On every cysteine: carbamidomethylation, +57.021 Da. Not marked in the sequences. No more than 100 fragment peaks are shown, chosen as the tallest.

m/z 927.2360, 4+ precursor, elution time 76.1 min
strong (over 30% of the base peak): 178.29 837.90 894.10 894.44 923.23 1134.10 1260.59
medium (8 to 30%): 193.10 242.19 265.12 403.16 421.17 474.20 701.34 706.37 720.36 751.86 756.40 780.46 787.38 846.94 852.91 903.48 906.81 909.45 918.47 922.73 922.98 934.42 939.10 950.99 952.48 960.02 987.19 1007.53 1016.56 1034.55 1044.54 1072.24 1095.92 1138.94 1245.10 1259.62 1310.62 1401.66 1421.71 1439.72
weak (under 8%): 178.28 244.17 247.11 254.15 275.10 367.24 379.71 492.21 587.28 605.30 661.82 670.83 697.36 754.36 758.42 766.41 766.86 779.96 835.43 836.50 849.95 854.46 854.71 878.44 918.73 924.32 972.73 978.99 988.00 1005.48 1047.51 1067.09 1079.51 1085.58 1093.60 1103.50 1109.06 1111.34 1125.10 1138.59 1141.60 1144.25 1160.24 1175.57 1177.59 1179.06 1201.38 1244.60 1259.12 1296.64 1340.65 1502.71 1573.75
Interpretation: EYQAIE(+14.02)QLAE(+14.02)HVPGVLLLTATPEQLGMESHFAR (confidence 80%) / none of these (confidence 20%)
Annotated peaks:
  254.15 int. VPG
  265.12 a2+
  275.10 b2-H2O+
  367.24 int. PGVL
  403.16 b3-H2O+
  421.17 b3+
  474.20 b4-H2O+
  492.21 b4+
  587.28 b5-H2O+
  605.30 b5+
  661.82 b11-H2O++
  670.83 b11++
  701.34 y12++
  720.36 b12++
  751.86 y13++
  756.40 y21+++
  787.38 y14++
  837.90 y15++
  846.94 b15++
  894.44 y16++
  903.48 b16++
  922.73 parent-H2O++++
  922.98 parent-NH3++++
  923.23 parent-NH3++++ 13C
  934.42 y8+
  950.99 y17++
  960.02 b17++
  1007.53 y18++
  1016.56 b18++
  1034.55 y28+++
  1047.51 y9+
  1067.09 b19++
  1072.24 y29+++
  1085.58 y20++
  1093.60 b20-H2O++
  1095.92 y30+++
  1125.10 y21-H2O++
  1134.10 y21++
  1175.57 y10+
  1340.65 b11+
  1401.66 y12+
  1421.71 b12-H2O+
  1439.72 b12+
  1502.71 y13+
  1573.75 y14+

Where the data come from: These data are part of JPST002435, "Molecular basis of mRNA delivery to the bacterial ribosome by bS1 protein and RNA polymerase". Organism(s): Escherichia coli. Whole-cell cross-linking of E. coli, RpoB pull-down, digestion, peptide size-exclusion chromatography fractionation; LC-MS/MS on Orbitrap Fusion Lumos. Conditions of this sample: fraction: peptide SEC fraction 5. The digestion used trypsin. The instrument in this experiment was Orbitrap Fusion Lumos; ions were fragmented by HCD.